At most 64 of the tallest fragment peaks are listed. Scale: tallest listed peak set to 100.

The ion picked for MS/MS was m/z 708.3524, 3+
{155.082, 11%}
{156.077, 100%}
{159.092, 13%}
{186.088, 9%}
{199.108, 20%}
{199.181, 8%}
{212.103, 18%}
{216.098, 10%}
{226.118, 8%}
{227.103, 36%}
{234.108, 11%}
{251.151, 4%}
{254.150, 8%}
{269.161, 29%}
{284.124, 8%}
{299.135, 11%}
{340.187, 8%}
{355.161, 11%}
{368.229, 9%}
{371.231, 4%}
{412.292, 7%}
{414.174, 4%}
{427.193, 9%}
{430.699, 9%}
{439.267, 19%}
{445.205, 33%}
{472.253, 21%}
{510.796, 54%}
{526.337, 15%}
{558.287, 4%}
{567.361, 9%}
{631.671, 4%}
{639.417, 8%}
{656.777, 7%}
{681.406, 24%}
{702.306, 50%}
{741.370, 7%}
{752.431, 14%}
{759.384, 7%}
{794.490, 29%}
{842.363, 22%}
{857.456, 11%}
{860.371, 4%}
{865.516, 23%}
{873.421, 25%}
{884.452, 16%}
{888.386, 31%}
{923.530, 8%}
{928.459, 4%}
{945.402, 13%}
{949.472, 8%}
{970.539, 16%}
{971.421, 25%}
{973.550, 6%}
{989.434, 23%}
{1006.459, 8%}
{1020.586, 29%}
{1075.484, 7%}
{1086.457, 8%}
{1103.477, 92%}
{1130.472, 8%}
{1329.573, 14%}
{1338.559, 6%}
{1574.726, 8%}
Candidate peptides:
- DDIRSDWTNPEINKAVLH (90%)
Mods: none | Chemical formula: C92H143N27O31 | Error: -4.2 ppm | Share of listed intensity explained: 65% | Measured neutral mass: 2122.035 Da
Annotation: y1 at 156.077, b9 at 1103.477, y9^2 at 510.796, b6 at 702.306, internal-PE at 227.103, b7 at 888.386, y2 at 269.161, y9 at 1020.586, y7 at 794.490, b8-18 at 971.421, y6 at 681.406, b8 at 989.434, internal-DIRS at 472.253, internal-PE-28 at 199.108, y4 at 439.267, internal-NP at 212.103, b11 at 1329.573, imm. W at 159.092, internal-TN at 216.098, y3 at 368.229, y5 at 567.361, y8 at 923.530, internal-PEI at 340.187, b9-17 at 1086.457, b11-17^2 at 656.777, internal-KAVL at 412.292, a9 at 1075.484, y2-18 at 251.151, y16^3 at 631.671

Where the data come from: No digest: the peptides were measured without adding a protease. Measurements were performed with Q Exactive as the instrument.